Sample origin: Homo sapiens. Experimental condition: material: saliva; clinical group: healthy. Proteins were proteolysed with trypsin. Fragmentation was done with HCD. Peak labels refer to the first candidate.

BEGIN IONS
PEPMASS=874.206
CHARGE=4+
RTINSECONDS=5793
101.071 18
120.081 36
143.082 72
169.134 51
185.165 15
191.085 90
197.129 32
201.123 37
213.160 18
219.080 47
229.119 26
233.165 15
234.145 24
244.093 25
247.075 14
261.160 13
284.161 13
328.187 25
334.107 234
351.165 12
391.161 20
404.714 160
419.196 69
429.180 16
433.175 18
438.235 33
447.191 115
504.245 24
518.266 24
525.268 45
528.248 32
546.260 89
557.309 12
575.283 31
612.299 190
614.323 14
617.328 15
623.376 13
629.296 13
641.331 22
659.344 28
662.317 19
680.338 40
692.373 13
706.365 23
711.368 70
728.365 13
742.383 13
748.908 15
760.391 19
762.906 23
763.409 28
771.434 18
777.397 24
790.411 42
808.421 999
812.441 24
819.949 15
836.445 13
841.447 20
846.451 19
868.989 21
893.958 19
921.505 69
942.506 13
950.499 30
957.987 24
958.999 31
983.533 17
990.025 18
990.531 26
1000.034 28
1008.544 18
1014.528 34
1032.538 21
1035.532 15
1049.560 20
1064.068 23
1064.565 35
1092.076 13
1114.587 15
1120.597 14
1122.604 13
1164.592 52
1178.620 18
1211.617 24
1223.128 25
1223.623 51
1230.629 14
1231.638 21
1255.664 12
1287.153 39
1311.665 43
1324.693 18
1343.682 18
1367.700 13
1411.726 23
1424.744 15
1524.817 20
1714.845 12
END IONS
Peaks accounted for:
234.145  y2+ +SK
438.235  y4+ +GF
525.268  y5+ +S
612.299  y6+ +S
711.368  y7+ +V
808.421  y8+ +P
404.714  y8++
921.505  y9+ +I
1049.560  y10+ +Q
1164.592  y11+ +D
1311.665  y12+ +F
1424.744  y13+ +L
763.409  y21+++
1367.700  y25++
219.080  b2+ +SM
334.107  b3+ +D
447.191  b4+ +I
546.260  b5+ +V
659.344  b6+ +L
760.391  b7+ +T
1343.682  b12+
1035.532  b19++
1092.076  b20++ +L
1223.128  b22++ +FD
1287.153  b23++ +Q
790.411  y8-H2O+
1032.538  y10-NH3+
429.180  b4-H2O+
528.248  b5-H2O+
641.331  b6-H2O+
742.383  b7-H2O+
841.447  b8-H2O+
942.506  b9-H2O+
191.085  a2+
419.196  a4+
518.266  a5+
169.134  int. PV-CO
185.165  int. IV-CO
197.129  int. PV
201.123  int. TV
213.160  int. IV
229.119  int. DI
233.165  int. LF-CO
244.093  int. DQ
247.075  int. MD
261.160  int. LF
284.161  int. PVS
328.187  int. DIV
391.161  int. FDQ
504.245  int. LFDQ
575.283  int. PVSSGF
101.071  Q immonium
120.081  F immonium
1223.623  b22++ M+1
Best candidate: SMDIVLTVTM(+15.99)VHGKEEGLILFDQIPVSSGFSK - very strong, 99%
Modifications: oxidation on M10 | Formula: C156H253N37O49S2 | Intensity explained: 77% | Protein match: Mucin-5B (MUC5B, Q9HC84) | Protein positions: 5142-5173 | Measured neutral mass: 3492.795 Da | Order not shown by the fragments: S1-M2, V8-V11, G13-I19, G29-F30, S31-K32